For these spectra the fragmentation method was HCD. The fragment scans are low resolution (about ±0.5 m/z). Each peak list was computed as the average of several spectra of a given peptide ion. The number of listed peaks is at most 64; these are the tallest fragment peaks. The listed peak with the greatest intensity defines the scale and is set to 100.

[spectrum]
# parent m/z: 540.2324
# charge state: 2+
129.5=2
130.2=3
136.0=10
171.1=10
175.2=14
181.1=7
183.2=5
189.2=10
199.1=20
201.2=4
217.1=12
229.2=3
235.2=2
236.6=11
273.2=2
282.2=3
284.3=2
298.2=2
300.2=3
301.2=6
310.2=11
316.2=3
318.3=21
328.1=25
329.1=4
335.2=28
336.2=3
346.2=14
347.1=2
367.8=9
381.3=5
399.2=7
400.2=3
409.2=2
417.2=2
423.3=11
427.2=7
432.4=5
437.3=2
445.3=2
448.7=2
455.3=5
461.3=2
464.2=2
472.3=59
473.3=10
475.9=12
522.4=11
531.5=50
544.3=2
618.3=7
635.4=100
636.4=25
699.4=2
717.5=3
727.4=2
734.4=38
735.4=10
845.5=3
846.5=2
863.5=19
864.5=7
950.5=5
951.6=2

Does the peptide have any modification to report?
Yep: carbamidomethylation on C7.

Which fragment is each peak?
| m/z | ion |
|---|---|
| 136.0 | imm Y |
| 175.2 | y_1 |
| 189.2 | a_2 |
| 199.1 | b_2-H2O |
| 217.1 | b_2 |
| 328.1 | b_3-H2O |
| 335.2 | y_2 |
| 346.2 | b_3 |
| 367.8 | y_5++ |
| 417.2 | a_4 |
| 423.3 | y_6-H2O++ |
| 427.2 | b_4-H2O |
| 432.4 | y_6++ |
| 445.3 | b_4 |
| 455.3 | y_3-NH3 |
| 472.3 | y_3 |
| 473.3 | y_3 isotope |
| 475.9 | y_7++ |
| 531.5 | p-H2O++ |
| 618.3 | y_4-NH3 |
| 635.4 | y_4 |
| 636.4 | y_4 isotope |
| 727.4 | b_6-H2O |
| 734.4 | y_5 |
| 735.4 | y_5 isotope |
| 845.5 | y_6-H2O |
| 863.5 | y_6 |
| 864.5 | y_6 isotope |
| 950.5 | y_7 |
| 951.6 | y_7 isotope |

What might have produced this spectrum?
ESEVYHC[+57.0215]R (99%)

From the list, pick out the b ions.
b2, b3 and b4.

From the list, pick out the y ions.
y1, y2, y3, y4, y5, y6 and y7.

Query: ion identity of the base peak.
At m/z 635.4: y_4, corresponding to the last 4 residues (YHCR), charge 1+.